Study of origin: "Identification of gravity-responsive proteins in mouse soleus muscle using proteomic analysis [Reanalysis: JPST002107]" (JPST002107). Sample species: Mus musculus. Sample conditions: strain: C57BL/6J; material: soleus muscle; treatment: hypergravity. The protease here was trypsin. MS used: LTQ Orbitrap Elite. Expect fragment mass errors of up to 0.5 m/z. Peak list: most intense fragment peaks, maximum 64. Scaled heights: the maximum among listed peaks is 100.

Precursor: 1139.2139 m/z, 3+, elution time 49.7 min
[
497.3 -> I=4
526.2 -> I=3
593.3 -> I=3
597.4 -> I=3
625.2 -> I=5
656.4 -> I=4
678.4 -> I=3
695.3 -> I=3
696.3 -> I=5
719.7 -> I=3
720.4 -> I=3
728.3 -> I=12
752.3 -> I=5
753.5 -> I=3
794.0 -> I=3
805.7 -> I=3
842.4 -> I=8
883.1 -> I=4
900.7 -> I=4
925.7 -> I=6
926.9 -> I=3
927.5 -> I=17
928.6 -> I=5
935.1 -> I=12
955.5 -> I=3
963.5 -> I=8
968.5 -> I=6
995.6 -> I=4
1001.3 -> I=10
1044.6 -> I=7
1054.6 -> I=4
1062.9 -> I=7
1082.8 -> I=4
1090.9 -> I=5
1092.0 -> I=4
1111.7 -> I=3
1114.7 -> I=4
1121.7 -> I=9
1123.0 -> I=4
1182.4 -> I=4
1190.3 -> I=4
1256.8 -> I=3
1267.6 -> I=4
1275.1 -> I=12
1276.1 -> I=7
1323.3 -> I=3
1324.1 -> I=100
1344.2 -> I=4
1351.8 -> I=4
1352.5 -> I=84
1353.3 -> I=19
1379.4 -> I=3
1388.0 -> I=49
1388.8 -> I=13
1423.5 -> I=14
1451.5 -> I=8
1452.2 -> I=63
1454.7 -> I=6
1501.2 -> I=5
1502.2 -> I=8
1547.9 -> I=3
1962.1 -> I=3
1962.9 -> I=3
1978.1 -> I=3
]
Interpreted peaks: b8-NH3 = 625.2; y7 = 656.4; b9-NH3 = 696.3; b10-H2O = 752.3; y9 = 842.4; y20^2 = 935.1; y21^2 or b12-NH3 = 963.5; y34^3 = 1001.3; y23^2 = 1062.9; y26^2 = 1190.3; y28^2 = 1275.1; y29^2 = 1324.1; y30^2 = 1352.5; y31^2 = 1388.0; y32^2 = 1423.5; y33^2 = 1451.5; y34^2 = 1501.2; b19 = 1547.9
Peptide call: GNDGAVGAAGPP[Oxidation]GPTGPTGP[Oxidation]P[Oxidation]GFP[Oxidation]GAVGAKGEAGPQGAR - 10% or GNDGAVGAAGPP[Oxidation]GP[Oxidation]TGPTGPP[Oxidation]GFP[Oxidation]GAVGAKGEAGPQGAR - 10% or GNDGAVGAAGPP[Oxidation]GPTGPTGPP[Oxidation]GFP[Oxidation]GAVGAKGEAGP[Oxidation]QGAR - 5% or GNDGAVGAAGPP[Oxidation]GPTGP[Oxidation]TGPP[Oxidation]GFP[Oxidation]GAVGAKGEAGPQGAR - 5% or other - 70%